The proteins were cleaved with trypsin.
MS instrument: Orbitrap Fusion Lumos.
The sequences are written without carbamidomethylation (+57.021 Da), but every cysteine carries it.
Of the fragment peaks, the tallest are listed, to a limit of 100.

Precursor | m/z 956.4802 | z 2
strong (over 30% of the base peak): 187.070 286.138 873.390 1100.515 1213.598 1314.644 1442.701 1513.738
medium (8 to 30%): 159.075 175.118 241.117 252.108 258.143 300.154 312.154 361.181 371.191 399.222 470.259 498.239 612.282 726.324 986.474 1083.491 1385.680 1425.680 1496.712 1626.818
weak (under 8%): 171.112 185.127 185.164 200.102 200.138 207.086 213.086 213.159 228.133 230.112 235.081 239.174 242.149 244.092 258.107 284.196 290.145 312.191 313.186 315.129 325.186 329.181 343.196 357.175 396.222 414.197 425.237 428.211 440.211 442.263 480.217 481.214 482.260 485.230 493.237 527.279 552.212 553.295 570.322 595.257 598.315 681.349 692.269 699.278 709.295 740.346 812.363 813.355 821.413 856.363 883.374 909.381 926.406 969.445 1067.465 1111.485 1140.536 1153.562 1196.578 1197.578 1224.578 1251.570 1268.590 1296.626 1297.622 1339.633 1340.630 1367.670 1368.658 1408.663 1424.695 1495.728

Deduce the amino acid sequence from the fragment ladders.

At charge 2+, a precursor m/z of 956.4802 gives a neutral mass of 1910.946 Da.

Start at 19.018 (water plus a proton) and follow the y series from the C-terminus:
y1 175.118: +156.100 = R
y2 290.145: +115.027 = D
y3 361.181: +71.036 = A
y4 498.239: +137.058 = H
y5 612.282: +114.043 = N
y6 726.324: +114.042 = N
y7 873.390: +147.066 = F
y8 986.474: +113.084 = L/I
y9 1100.515: +114.041 = N
y10 1213.598: +113.083 = L/I
y11 1314.644: +101.046 = T
y12 1385.680: +71.036 = A
y13 1442.701: +57.021 = G
y14 1513.738: +71.037 = A
y15 1626.818: +113.080 = L/I
Step from the final y ion to the whole peptide (MH+): 285.14 = a gap that may be E + R, or V + W (this step gives no order)

The b ions, taken from the N-terminus, build up from a proton (1.007):
b? 187.070: +186.063 = a gap that may be W, or A + D, or E + G (this step gives no order)
b? 286.138: +99.068 = V
b? 399.222: +113.084 = L/I
b? 470.259: +71.037 = A
b? 527.279: +57.020 = G
b? 598.315: +71.036 = A

Putting the steps together: <gap 186.063>VLAGATLNLFNNHADR. This is not a full sequence. Read L as L or I.

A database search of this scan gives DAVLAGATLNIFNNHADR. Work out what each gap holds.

186.063 = DA (calculated 186.064)
The peptide's calculated mass is 1910.960 Da.

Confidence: confident, 99%
Explained peaks:
* 286.138 = b3+
* 1442.701 = y13+
* 187.070 = b2+
* 1100.515 = y9+
* 1513.738 = y14+
* 873.390 = y7+
* 1314.644 = y11+
* 1213.598 = y10+
* 986.474 = y8+
* 399.222 = b4+
* 726.324 = y6+
* 175.118 = y1+
* 1385.680 = y12+
* 1083.491 = y9-NH3+
* 159.075 = a2+
* 1626.818 = y15+
* 1425.680 = y13-NH3+
* 498.239 = y4+
* 612.282 = y5+
* 1496.712 = y14-NH3+
* 252.108 = internal NH
* 258.143 = a3+
* 361.181 = y3+
* 470.259 = b5+
* 527.279 = b6+
* 1297.622 = y11-NH3+
* 709.295 = y6-NH3+
* 442.263 = a5+
* 856.363 = y7-NH3+
* 242.149 = internal LAG
* 329.181 = internal TLN
* 228.133 = internal LN
* 213.159 = internal VL
* 290.145 = y2+
* 1424.695 = y13-H2O+
* 185.164 = internal VL-CO
* 595.257 = y5-NH3+
* 284.196 = internal AVL
* 1197.578 = y10-NH3+ isotope
* 1196.578 = y10-NH3+
* 1495.728 = y14-H2O+
* 185.127 = internal LA
* 200.138 = internal LN-CO
* 230.112 = internal GAT
* 598.315 = b7+
* 681.349 = b8-H2O+
* 1368.658 = y12-NH3+
* 481.214 = y4-NH3+
* 343.196 = internal GATL
* 313.186 = internal LAGA
* 969.445 = y8-NH3+
* 570.322 = a7+
* 171.112 = internal AV
* 1296.626 = y11-H2O+
* 1367.670 = y12-H2O+
* 200.102 = internal AGA